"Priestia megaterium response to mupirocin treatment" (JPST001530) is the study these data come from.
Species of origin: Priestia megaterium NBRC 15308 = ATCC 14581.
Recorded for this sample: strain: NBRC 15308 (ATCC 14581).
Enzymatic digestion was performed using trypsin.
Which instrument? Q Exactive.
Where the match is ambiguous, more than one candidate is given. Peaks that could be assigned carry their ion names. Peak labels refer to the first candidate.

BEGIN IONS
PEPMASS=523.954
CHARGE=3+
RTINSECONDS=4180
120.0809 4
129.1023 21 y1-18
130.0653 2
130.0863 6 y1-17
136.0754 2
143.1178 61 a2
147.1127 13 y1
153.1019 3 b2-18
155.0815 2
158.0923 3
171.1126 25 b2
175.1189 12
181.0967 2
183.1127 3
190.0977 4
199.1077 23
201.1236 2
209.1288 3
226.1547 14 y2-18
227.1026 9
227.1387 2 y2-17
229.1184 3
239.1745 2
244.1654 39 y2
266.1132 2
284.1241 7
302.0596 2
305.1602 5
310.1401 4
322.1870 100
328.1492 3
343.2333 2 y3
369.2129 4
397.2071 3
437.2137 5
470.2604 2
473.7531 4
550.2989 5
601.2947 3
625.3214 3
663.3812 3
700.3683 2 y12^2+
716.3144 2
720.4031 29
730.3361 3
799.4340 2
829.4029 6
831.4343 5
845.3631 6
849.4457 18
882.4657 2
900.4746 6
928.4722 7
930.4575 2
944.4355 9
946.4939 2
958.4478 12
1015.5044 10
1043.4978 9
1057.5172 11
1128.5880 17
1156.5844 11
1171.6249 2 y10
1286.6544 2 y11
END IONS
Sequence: GLLDESLRDEVVPK
Confidence: very likely, 90%
Mods: none; Explained intensity: 32%; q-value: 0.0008; Protein match: ATP-dependent protease ATPase subunit HslU (hslU, A0A0B6ATN7); Protein's organism: Priestia megaterium